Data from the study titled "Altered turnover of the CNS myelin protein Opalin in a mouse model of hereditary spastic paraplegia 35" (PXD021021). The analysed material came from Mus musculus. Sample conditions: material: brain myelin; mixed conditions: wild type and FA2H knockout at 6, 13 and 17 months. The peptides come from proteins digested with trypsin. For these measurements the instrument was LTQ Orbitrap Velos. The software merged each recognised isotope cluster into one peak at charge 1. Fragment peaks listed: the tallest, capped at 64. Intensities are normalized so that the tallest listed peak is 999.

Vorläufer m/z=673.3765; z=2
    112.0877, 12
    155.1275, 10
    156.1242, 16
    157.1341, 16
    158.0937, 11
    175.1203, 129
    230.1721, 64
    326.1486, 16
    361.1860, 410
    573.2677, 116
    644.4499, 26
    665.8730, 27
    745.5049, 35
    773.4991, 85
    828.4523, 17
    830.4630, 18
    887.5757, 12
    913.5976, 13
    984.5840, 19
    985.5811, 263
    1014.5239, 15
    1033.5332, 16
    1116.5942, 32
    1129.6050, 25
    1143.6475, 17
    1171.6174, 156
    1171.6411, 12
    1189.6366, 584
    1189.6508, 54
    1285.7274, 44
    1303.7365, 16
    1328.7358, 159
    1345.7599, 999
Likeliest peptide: [TMT6plex]-GK[TMT6plex]EPDGER 95%
Mods: a TMT 6/10/11-plex tag on the N-terminus and a TMT 6/10/11-plex tag on K2; Monoisotopic mass: 1344.7403 Da; Mass error: -1.4 ppm; Share of listed intensity explained: 63%; Cleavages seen: 4 of 7; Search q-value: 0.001; Source protein: CB1 cannabinoid receptor-interacting protein 1 (Cnrip1, Q5M8N0)
Interpreted peaks:
ion	m/z
parent	1345.76
y3	361.19
b5	985.58
y1	175.12
y5	573.27
b3	773.50
whole tag	230.17
a3	745.50
b2	644.45
a7	1143.65
R-NH3 immonium	112.09
b7	1171.64
y1-NH3	158.09